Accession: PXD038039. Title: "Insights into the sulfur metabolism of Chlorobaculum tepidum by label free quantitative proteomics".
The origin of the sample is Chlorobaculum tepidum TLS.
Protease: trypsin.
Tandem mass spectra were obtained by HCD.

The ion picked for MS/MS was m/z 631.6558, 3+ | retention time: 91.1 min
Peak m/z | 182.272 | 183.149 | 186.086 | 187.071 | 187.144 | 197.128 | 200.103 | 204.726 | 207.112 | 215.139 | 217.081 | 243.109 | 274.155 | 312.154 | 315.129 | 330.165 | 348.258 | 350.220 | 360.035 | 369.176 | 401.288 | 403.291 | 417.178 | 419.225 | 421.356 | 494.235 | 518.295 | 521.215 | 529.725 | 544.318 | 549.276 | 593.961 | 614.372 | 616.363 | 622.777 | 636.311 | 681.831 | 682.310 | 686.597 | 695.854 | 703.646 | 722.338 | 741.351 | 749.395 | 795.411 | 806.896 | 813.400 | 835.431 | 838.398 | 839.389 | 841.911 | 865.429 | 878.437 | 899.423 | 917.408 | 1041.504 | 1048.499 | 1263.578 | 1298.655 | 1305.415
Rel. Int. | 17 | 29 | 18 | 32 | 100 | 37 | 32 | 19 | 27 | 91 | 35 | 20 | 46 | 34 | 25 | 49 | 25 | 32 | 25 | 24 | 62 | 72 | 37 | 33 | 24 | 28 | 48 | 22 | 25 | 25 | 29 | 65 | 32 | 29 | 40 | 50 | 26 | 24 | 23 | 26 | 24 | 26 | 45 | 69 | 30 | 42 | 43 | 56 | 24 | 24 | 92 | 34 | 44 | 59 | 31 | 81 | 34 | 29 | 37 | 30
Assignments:
183.149 → a2+
186.086 → int. GGA
200.103 → int. GAA
243.109 → int. GGGA
312.154 → int. ELS-H2O
330.165 → int. ELS
549.276 → y4+
593.961 → y17+++
636.311 → y5+
749.395 → y6+
813.400 → y15++
835.431 → b10-NH3+
841.911 → y16++
878.437 → y7+
1041.504 → y8+
Candidate: LPGGGAAAEKYELSYNPR (confidence 90%)
Matched intensity: 31%; Bonds covered: 8 of 17; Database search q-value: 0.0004; From protein: CRISPR-associated helicase Cas3 (CT1971, Q8KB27); Precursor neutral mass: 1891.946 Da